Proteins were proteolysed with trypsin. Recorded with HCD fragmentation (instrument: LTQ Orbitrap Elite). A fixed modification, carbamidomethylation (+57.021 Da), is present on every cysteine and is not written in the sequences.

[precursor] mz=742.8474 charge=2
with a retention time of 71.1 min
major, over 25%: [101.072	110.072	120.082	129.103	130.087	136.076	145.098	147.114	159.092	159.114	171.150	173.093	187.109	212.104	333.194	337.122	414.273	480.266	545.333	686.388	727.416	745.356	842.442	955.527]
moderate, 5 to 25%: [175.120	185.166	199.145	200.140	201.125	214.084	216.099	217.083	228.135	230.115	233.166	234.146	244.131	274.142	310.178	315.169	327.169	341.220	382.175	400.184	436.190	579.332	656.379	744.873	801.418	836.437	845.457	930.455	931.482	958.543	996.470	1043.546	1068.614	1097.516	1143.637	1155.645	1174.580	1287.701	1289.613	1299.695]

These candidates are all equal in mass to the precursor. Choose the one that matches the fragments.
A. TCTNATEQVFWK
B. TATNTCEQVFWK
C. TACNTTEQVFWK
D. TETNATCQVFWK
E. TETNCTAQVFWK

Selected: B, TATNTCEQVFWK. Ion matches (b and y): 5 for A, 9 for B, 6 for C, 4 for D and 4 for E.

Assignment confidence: near certain
Peak annotations:
101.072: imm Q
120.082: imm F
129.103: y1-H2O
130.087: y1-NH3
145.098: a2
147.114: y1
159.092: imm W
173.093: b2
274.142: b3
333.194: y2
480.266: y3
579.332: y4
836.437: y6
996.470: y7
1097.516: y8